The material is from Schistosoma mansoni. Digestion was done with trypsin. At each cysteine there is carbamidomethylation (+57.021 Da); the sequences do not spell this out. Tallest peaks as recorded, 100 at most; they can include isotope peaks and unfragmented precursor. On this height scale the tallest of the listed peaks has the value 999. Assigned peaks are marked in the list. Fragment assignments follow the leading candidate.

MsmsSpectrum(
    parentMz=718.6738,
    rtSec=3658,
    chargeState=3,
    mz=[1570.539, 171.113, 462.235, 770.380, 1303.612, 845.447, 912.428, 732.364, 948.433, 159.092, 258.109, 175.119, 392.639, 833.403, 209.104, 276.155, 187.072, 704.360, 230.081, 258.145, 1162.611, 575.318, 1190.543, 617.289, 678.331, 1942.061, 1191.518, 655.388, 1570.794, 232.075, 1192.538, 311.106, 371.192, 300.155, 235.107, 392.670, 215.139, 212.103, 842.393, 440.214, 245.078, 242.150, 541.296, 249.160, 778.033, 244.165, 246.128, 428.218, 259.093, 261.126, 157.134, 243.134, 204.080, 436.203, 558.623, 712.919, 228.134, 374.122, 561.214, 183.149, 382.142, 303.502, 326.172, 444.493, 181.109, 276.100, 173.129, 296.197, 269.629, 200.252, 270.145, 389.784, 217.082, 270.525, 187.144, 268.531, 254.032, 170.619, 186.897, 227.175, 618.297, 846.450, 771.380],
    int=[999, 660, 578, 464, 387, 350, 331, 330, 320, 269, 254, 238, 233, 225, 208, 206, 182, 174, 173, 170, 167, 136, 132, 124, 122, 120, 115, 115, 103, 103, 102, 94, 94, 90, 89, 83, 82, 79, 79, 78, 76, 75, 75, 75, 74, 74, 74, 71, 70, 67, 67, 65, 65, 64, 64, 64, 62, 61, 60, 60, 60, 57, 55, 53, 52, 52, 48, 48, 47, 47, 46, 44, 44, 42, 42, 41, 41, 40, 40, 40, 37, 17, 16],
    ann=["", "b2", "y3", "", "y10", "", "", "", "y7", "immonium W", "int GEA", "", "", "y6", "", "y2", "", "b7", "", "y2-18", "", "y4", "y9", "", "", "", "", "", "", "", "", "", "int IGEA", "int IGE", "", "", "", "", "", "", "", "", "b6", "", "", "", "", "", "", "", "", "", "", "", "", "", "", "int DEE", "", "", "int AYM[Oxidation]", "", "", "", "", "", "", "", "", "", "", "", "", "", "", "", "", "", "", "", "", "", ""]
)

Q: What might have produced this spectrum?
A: AVIGEAYM[Oxidation]LNQDEELWEK
Estimated confidence: 0.99

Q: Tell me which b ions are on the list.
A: b2, b6 and b7.